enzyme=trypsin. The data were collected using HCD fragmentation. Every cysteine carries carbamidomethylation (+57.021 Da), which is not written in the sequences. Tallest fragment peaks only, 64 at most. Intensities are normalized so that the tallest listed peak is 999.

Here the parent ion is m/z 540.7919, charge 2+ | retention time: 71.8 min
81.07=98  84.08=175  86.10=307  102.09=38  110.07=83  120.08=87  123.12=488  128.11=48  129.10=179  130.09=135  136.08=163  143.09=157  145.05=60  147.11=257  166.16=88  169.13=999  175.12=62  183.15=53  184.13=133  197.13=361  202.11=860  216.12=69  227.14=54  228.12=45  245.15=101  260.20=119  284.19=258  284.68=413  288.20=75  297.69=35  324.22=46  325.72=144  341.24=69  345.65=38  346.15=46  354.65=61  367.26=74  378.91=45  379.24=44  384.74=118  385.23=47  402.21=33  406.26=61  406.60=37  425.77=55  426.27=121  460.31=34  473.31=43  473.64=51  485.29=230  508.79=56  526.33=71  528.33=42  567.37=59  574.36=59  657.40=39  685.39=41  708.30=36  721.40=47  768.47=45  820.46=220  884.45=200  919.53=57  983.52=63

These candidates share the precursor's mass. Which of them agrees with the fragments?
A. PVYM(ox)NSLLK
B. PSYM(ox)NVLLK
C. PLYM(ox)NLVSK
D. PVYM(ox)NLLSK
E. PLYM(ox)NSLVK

Candidate A, PVYM(ox)NSLLK.

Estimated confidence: 99%
Ion assignments: 147.11 -> y1 +K, 260.20 -> y2 +L, 460.31 -> y4 +SL, 574.36 -> y5 +N, 721.40 -> y6 +M(ox), 884.45 -> y7 +Y, 983.52 -> y8 +V, 197.13 -> b2 +PV, 708.30 -> b6, 129.10 -> y1-H2O, 130.09 -> y1-NH3, 820.46 -> y7-CH4SO, 919.53 -> y8-CH4SO, 169.13 -> a2, 508.79 -> prec-CH4SO²⁺, 84.08 -> immonium K-NH3, 86.10 -> immonium L/I, 136.08 -> immonium Y